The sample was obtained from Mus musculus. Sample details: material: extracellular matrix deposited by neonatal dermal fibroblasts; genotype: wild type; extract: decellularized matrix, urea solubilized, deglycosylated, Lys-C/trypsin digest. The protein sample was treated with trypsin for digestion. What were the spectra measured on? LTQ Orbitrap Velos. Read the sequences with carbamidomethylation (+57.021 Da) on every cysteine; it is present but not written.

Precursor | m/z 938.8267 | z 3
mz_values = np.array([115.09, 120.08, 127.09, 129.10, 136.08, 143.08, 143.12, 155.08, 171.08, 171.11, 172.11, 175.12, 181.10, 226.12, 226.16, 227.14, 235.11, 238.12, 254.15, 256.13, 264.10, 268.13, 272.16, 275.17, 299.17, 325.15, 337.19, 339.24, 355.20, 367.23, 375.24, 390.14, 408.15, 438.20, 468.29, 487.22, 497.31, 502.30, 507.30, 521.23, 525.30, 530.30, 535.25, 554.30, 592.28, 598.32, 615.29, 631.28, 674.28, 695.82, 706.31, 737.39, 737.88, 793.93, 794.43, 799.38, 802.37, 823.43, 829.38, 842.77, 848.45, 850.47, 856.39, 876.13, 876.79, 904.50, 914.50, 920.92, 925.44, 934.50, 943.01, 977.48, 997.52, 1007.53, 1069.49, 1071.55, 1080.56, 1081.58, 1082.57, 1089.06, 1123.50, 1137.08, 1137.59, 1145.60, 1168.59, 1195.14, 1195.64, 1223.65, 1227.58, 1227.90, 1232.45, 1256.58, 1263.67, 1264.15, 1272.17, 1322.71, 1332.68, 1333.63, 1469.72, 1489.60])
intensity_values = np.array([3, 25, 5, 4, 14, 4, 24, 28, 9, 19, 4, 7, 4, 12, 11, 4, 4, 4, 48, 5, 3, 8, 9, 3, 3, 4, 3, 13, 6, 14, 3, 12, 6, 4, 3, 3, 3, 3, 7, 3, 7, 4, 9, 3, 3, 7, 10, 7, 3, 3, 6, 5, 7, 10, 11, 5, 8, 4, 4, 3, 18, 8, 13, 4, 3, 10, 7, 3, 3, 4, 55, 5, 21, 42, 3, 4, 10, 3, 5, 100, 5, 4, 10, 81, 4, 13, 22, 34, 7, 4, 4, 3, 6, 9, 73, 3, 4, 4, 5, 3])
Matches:
1) GLTPGVIYEGQLISIQQYGHREVTR | 90%
PTMs: none
Formula: C125H200N36O38
Error: -8.6 ppm
Intensity explained: 58%
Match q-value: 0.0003
Protein: Fibronectin (Fn1, P11276)
Protein's organism: Mus musculus
Observed mass: 2813.458 Da
Residues the ladder does not order: G1-L2, S14-E22, V23-T24
Fragment annotation:
1089.06	y(18)^2+
1272.17	y(22)^2+
943.01	y(16)^2+
254.15	b(3)-H2O
1007.53	y(17)^2+
1223.65	y(21)^2+
155.08	internal PG
143.12	a(2)
1195.64	y(20)^2+ iso1
171.11	b(2)
848.45	y(22)^3+
136.08	immonium Y
367.23	internal PGVI
1195.14	y(20)^2+
794.43	y(13)^2+ iso1
1080.56	y(18)-NH3^2+
793.93	y(13)^2+
272.16	b(3)
850.47	y(14)^2+
507.30	b(6)-H2O
175.12	y(1)
914.50	y(15)^2+
525.30	b(6)
1263.67	y(22)-NH3^2+
355.20	internal TPGV
256.13	internal TPG
127.09	internal PG-CO
737.39	y(12)^2+
530.30	internal PGVIY
1137.08	y(19)-NH3^2+
934.50	y(16)-NH3^2+
238.12	internal TPG-H2O
375.24	y(3)
497.31	a(6)
299.17	internal GQL
1322.71	y(23)^2+